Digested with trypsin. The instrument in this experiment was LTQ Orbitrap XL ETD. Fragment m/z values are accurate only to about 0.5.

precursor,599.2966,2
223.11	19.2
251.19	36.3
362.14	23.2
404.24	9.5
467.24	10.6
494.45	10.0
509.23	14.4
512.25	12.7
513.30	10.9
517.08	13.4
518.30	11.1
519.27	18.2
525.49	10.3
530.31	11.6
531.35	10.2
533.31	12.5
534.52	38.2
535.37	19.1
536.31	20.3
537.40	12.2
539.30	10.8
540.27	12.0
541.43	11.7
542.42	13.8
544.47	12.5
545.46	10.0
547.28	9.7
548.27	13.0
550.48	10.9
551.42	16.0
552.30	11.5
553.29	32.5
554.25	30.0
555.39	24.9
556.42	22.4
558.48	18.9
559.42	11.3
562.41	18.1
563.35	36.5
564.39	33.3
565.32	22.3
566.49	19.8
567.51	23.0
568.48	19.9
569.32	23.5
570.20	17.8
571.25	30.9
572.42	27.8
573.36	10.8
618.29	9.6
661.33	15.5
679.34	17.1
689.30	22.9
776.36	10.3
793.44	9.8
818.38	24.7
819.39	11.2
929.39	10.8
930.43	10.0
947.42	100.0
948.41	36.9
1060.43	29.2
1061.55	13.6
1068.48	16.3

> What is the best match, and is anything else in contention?
HLEEAVNSGNK 99%

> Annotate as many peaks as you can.
a_2 223.11, b_2 251.19, b_3-H2O 362.14, b_4 509.23, y_5 519.27, y_6 618.29, b_6-H2O 661.33, b_6 679.34, y_7 689.30, b_7-NH3 776.36, b_7 793.44, y_8 818.38, y_8 iso1 819.39, y_9-H2O 929.39, y_9 947.42, y_9 iso1 948.41, y_10 1060.43, y_10 iso1 1061.55

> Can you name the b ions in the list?
b2, b4, b6 and b7.